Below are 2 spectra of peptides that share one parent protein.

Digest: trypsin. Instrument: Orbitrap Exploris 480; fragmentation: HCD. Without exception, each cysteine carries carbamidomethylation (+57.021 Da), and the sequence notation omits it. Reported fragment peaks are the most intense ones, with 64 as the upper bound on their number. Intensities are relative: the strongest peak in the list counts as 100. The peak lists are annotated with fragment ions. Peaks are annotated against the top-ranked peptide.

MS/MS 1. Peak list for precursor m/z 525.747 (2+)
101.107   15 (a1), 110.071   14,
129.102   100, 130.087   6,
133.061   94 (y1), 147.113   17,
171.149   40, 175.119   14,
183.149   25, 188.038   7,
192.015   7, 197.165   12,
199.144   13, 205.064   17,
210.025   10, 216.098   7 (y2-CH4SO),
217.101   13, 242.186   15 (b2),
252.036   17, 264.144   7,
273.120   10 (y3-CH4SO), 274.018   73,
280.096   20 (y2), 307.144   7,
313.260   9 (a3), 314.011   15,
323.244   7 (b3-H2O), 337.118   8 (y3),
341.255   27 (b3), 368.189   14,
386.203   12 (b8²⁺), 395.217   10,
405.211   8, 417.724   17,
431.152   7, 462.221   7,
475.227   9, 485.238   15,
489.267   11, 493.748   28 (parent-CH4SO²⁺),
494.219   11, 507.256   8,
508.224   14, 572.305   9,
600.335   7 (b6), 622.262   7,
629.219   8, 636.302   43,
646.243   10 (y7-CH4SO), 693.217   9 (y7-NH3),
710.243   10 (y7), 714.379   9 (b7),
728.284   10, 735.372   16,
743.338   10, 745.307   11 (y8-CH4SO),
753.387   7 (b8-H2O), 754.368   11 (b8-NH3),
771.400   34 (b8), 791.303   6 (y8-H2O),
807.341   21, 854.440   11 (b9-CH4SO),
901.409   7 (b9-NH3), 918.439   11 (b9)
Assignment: KIVSDGNGM[Oxidation]N
Probability correct: 0.99
Next best: nothing close

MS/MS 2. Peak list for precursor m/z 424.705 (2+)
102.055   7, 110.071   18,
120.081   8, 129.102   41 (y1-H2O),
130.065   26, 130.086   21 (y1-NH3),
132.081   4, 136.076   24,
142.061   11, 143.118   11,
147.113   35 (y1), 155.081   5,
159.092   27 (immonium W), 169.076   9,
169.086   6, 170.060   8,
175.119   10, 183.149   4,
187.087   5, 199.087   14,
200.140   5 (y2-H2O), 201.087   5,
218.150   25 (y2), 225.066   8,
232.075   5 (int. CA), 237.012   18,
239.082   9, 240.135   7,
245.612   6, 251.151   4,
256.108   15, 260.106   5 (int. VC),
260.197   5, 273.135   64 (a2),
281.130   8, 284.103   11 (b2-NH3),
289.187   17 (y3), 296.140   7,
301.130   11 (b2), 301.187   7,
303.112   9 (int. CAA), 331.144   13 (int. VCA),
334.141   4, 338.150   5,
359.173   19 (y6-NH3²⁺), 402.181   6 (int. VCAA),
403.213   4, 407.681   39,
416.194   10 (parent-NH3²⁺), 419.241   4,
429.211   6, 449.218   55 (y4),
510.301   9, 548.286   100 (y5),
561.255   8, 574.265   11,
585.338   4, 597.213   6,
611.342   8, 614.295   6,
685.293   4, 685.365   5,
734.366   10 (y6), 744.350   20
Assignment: NWVCAAK
Probability correct: 0.90
Next best: nothing close

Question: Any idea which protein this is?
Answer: Lysozyme C (LYZ, P00698, Gallus gallus).

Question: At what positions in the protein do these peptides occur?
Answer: NWVCAAK (45-51), KIVSDGNGMN (115-124).

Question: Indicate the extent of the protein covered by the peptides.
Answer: 17/147 residues (12%).